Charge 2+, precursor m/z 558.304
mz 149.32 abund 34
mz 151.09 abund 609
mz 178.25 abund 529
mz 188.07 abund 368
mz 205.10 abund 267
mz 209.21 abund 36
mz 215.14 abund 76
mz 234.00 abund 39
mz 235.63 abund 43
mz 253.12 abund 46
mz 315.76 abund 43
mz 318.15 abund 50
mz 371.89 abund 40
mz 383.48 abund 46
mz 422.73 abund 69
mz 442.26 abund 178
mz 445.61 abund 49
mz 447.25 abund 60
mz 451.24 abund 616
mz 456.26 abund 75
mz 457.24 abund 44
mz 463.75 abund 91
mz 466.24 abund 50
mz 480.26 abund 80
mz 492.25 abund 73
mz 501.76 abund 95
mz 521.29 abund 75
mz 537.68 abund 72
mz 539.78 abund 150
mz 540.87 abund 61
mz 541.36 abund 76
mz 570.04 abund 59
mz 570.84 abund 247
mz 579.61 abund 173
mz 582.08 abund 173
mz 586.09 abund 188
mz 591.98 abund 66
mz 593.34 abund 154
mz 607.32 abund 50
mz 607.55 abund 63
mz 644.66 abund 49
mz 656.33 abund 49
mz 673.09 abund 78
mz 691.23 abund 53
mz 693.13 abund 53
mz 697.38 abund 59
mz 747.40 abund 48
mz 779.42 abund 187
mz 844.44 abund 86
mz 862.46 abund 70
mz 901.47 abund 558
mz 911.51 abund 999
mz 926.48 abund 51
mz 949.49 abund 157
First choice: ITGPWRSLW - near certain
PTMs: none | Calculated mass: 1114.5924 Da | Intensity explained: 37% | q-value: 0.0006 | Protein: General transcription factor 3C polypeptide 5 (GTF3C5, Q9Y5Q8) | Location: 292-300
Fragment assignments:
mz 149.32 abund 34 = unknown
mz 151.09 abund 609 = unknown
mz 178.25 abund 529 = unknown
mz 188.07 abund 368 = unknown
mz 205.10 abund 267 = y1
mz 209.21 abund 36 = unknown
mz 215.14 abund 76 = b2
mz 234.00 abund 39 = unknown
mz 235.63 abund 43 = unknown
mz 253.12 abund 46 = unknown
mz 315.76 abund 43 = unknown
mz 318.15 abund 50 = unknown
mz 371.89 abund 40 = unknown
mz 383.48 abund 46 = unknown
mz 422.73 abund 69 = y6^2
mz 442.26 abund 178 = unknown
mz 445.61 abund 49 = unknown
mz 447.25 abund 60 = b8-H2O^2
mz 451.24 abund 616 = y7^2
mz 456.26 abund 75 = b8^2
mz 457.24 abund 44 = unknown
mz 463.75 abund 91 = unknown
mz 466.24 abund 50 = unknown
mz 480.26 abund 80 = unknown
mz 492.25 abund 73 = unknown
mz 501.76 abund 95 = y8^2
mz 521.29 abund 75 = unknown
mz 537.68 abund 72 = unknown
mz 539.78 abund 150 = unknown
mz 540.87 abund 61 = unknown
mz 541.36 abund 76 = unknown
mz 570.04 abund 59 = unknown
mz 570.84 abund 247 = unknown
mz 579.61 abund 173 = unknown
mz 582.08 abund 173 = unknown
mz 586.09 abund 188 = unknown
mz 591.98 abund 66 = unknown
mz 593.34 abund 154 = unknown
mz 607.32 abund 50 = unknown
mz 607.55 abund 63 = unknown
mz 644.66 abund 49 = unknown
mz 656.33 abund 49 = unknown
mz 673.09 abund 78 = unknown
mz 691.23 abund 53 = unknown
mz 693.13 abund 53 = unknown
mz 697.38 abund 59 = unknown
mz 747.40 abund 48 = unknown
mz 779.42 abund 187 = unknown
mz 844.44 abund 86 = y6
mz 862.46 abund 70 = unknown
mz 901.47 abund 558 = y7
mz 911.51 abund 999 = b8
mz 926.48 abund 51 = unknown
mz 949.49 abund 157 = unknown
Likely co-fragmented peptide: STFWLRASF, charge 2, m/z 557.79; its peaks: 253.12: y2, 480.26: y4, 593.34: y5, 779.42: y6, 862.46: b7, 926.48: y7, 949.49: b8

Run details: Sample from Homo sapiens. Immunopeptidome study searching for HLA class I ligands derived from upstream open reading frames (uORFs) in malignant and benign tissues to find tumor-associated antigens. This deposit holds only benign CD34-enriched hematopoietic progenitor cells from five donors, each measured in 3 to 5 technical replicate injections. Sample conditions: material: CD34-enriched hematopoietic progenitor cells from mobilized blood; clinical group: benign (no hematological malignancy); extract: HLA class I peptides (W6/32 immunoaffinity); method: nano-LC-MS/MS, Orbitrap Fusion Lumos, CID, positive. There was no protease digestion in this experiment. MS2 fragmentation method: CID.